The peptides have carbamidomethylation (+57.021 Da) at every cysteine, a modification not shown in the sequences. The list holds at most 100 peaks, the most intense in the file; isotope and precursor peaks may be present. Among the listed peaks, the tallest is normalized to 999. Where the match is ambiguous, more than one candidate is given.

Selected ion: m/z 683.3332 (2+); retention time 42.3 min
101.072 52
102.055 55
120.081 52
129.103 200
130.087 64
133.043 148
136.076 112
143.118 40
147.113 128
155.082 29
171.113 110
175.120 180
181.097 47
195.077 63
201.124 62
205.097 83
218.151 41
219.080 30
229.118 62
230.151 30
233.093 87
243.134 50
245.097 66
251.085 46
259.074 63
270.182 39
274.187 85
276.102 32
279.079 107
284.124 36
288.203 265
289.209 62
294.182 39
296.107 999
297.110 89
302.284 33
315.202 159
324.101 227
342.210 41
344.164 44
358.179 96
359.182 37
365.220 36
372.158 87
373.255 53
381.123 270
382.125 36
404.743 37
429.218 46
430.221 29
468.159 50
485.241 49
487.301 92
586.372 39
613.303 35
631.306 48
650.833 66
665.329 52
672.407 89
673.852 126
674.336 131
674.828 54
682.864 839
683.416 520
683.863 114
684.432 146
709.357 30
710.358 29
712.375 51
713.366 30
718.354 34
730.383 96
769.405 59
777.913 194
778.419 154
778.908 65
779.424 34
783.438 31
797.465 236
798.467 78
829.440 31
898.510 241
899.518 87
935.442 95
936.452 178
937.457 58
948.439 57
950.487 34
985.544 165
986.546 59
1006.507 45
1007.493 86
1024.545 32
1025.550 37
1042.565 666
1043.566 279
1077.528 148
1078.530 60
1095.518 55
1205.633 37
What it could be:
1. CYGSTNPVNVVR (confidence 99%)
Mods: only the fixed ones; Molecular formula: C57H92N18O19S; Bond coverage: 11 of 11; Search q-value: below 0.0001; Measured neutral mass: 1364.652 Da
Annotated peaks:
| m/z | ion |
|---|---|
| 296.11 | a2+ |
| 1042.57 | y10+ |
| 1043.57 | y10+ isotope |
| 381.12 | b3+ |
| 898.51 | y8+ |
| 797.47 | y7+ |
| 324.10 | b2+ |
| 175.12 | y1+ |
| 985.54 | y9+ |
| 133.04 | a1+ |
| 674.34 | precursor-H2O++ |
| 136.08 | Y immonium |
| 487.30 | y4+ |
| 297.11 | a2+ isotope |
| 899.52 | y8+ isotope |
| 274.19 | y2+ |
| 798.47 | y7+ isotope |
| 986.55 | y9+ isotope |
| 674.83 | precursor-NH3++ |
| 373.26 | y3+ |
| 468.16 | b4+ |
| 342.21 | y6++ |
| 586.37 | y5+ |
| 1205.63 | y11+ |
| 1025.55 | y10-NH3+ |
| 382.13 | b3+ isotope |
| 1024.55 | y10-H2O+ |

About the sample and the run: Enzyme used for proteolysis: trypsin. The peptide ions were fragmented by HCD; the mass spectrometer was Q Exactive HF-X.